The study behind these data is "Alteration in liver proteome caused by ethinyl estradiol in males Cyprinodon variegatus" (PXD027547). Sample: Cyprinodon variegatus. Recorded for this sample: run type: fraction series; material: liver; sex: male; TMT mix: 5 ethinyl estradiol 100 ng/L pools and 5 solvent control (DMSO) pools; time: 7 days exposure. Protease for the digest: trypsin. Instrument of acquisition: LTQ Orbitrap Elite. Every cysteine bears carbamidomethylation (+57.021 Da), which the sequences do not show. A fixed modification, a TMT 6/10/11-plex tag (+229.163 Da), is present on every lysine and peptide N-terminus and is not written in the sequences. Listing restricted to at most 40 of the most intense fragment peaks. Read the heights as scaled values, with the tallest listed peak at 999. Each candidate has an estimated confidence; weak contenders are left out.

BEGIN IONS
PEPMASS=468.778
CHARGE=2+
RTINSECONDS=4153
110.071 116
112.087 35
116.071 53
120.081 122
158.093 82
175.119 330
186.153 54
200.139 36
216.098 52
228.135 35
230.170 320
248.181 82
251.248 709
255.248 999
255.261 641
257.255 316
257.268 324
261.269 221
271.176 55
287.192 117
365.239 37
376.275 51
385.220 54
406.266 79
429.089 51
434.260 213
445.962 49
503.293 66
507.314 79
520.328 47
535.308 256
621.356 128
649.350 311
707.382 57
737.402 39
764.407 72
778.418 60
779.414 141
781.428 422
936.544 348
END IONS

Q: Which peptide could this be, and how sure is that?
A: {"GFGSALR": "90%"}

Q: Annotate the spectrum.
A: y1 +R at 175.119; y5 at 503.293; b1 +G at 287.192; b2 +F at 434.260; b5 +GSA at 649.350; y1-NH3 at 158.093; y2-NH3 at 271.176; a2 at 406.266; a5 at 621.356; p at 936.544; immonium R-NH3 at 112.087; immonium F at 120.081; tag ion at 230.170